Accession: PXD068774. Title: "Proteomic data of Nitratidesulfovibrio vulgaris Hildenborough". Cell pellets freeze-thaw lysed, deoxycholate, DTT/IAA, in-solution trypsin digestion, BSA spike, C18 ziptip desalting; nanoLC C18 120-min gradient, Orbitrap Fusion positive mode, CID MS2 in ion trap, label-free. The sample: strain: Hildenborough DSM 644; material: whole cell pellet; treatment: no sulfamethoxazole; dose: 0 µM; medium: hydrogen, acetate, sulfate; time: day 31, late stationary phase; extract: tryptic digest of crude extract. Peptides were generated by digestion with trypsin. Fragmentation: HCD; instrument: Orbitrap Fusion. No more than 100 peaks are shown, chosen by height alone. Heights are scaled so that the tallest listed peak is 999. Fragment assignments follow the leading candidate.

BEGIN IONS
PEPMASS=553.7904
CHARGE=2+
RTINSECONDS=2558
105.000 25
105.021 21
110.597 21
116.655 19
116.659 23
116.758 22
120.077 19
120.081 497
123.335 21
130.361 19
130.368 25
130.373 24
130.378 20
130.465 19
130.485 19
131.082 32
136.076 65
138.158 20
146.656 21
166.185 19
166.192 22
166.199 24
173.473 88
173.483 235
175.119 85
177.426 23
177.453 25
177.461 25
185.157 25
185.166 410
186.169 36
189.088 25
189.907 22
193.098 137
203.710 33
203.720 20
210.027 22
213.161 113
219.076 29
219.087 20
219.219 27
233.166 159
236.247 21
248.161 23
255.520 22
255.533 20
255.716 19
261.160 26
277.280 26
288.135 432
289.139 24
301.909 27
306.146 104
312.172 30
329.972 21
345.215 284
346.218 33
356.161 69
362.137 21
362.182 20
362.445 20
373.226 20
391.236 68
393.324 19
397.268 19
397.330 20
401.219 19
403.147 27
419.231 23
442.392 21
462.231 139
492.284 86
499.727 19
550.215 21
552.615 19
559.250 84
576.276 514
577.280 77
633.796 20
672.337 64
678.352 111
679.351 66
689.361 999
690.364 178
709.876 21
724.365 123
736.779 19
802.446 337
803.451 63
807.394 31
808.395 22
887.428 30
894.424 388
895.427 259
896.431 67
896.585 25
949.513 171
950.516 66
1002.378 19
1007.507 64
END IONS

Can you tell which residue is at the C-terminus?
Lysine, i.e. K.

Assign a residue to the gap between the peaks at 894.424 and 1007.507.
The gap is 113.083, which matches leucine or isoleucine (L/I), residue mass 113.084.

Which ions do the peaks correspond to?
| m/z | ion |
|---|---|
| 248.161 | y2 |
| 345.215 | y3 |
| 492.284 | y4 |
| 678.352 | y6 |
| 807.394 | y7 |
| 894.424 | y8 |
| 1007.507 | y9 |
| 213.161 | b2 |
| 185.166 | a2 |
| 403.147 | internal-SEGE |
| 120.081 | F immonium |
| 186.169 | a2 iso1 |
| 346.218 | y3 iso1 |
| 679.351 | y6 iso1 |
| 808.395 | y7 iso1 |
| 895.427 | y8 iso1 |
| 896.431 | y8 iso2 |

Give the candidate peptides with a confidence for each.
VLSEGEFPTK (prob. 99%)
Probably mixed in: GTFIINGTER (2+, m/z 554.29): y1 175.119, b3 306.146, b4 419.231, y4 462.231, y5 576.276, y6 689.361, y7 802.446, y8 949.513